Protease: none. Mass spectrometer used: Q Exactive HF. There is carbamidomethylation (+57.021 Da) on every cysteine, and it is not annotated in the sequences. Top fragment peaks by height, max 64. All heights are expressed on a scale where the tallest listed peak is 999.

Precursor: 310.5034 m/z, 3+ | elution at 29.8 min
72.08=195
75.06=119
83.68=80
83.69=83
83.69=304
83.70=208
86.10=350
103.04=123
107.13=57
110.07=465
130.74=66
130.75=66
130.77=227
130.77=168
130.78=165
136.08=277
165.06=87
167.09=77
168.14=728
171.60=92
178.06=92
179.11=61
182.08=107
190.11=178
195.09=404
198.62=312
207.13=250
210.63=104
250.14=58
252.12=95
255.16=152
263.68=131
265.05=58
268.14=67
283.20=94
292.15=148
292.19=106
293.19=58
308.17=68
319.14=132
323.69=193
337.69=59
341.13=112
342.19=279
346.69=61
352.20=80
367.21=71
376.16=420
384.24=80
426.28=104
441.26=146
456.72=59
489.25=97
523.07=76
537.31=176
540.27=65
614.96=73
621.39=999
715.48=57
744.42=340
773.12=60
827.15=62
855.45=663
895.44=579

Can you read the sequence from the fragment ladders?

Precursor m/z = 310.5034, charge = 3+, neutral mass = 928.488 Da.

The y-ion series, read from the C-terminus, with a start of 19.018 (water plus a proton):
y1 182.08: +163.06 = Y
y2 319.14: +137.06 = H
y3 376.16: +57.02 = G
y4 489.25: +113.09 = L/I
y6 744.42: +255.17 = possibly R + V (order not shown)
Difference between MH+ and the last y ion: 185.08 = possibly A + N, or G + Q (order not shown)

b series | from N-terminus | start H+ (1.007):
b 342.19: +341.18 = residues not identified by this step
b 441.26: +99.07 = V

Given the precursor mass, the b ion at 342.19 and the y ion at 744.42 break bonds that are 156.11 apart: R

Putting the steps together: [185.08 Da]RVLGHY. This is not a full sequence. Leu and Ile weigh the same, so both are written L.

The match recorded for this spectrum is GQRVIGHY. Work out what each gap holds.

- GQ: calculated 185.080, observed 185.08
Peptide mass: 928.488 Da (calculated).

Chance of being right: 99%
Marked peaks: y1 182.08, y2 319.14, y3 376.16, y4 489.25, y6 744.42, b3 342.19, b3^2+ 171.60, b4 441.26, y7-NH3 855.45, b5-NH3 537.31, internal-IGH 308.17, internal-QRV 384.24, internal-RVIG 426.28, V immonium 72.08, L/I immonium 86.10, H immonium 110.07, Y immonium 136.08